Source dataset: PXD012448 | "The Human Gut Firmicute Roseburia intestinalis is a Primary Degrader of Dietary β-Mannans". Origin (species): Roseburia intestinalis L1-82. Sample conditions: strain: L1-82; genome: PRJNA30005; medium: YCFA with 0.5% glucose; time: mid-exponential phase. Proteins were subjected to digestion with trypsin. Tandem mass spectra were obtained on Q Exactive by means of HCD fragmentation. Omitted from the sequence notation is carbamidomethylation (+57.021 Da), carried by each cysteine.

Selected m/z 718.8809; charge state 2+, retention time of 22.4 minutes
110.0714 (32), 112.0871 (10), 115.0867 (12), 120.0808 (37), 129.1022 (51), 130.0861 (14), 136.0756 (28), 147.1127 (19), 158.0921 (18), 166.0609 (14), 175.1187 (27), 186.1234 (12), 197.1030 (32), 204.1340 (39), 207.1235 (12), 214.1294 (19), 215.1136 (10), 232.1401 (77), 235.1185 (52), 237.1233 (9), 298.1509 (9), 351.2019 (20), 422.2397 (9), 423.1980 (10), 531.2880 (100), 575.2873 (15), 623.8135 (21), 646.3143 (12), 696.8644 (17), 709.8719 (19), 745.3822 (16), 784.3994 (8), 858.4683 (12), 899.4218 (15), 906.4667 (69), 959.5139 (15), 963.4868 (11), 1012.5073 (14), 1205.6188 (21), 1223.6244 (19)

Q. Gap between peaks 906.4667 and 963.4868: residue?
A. The spacing comes out at 57.0201. That corresponds to glycine (G), residue mass 57.0215.

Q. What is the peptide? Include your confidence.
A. GRTYTIVDGIEGR (99%)

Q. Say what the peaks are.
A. immonium R-NH3 = 112.09, immonium Y = 136.08, y1-NH3 = 158.09, y1 = 175.12, b2-NH3 = 197.10, b2 = 214.13, y2-NH3 = 215.11, y2 = 232.14, b3-NH3 = 298.15, y5 = 531.29, y6 = 646.31, p-H2O^2 = 709.87, y7 = 745.38, y8 = 858.47, b8 = 906.47, y9 = 959.51, b9 = 963.49, b11 = 1205.62, y11 = 1223.62
Another precursor seems to contribute: TSPHLDGAYAAFGK/2 at m/z 717.85, with y1 = 147.11, y2 = 204.13, y3 = 351.20, y4 = 422.24, b4 = 423.20, y8 = 784.40, y9 = 899.42, y10 = 1012.51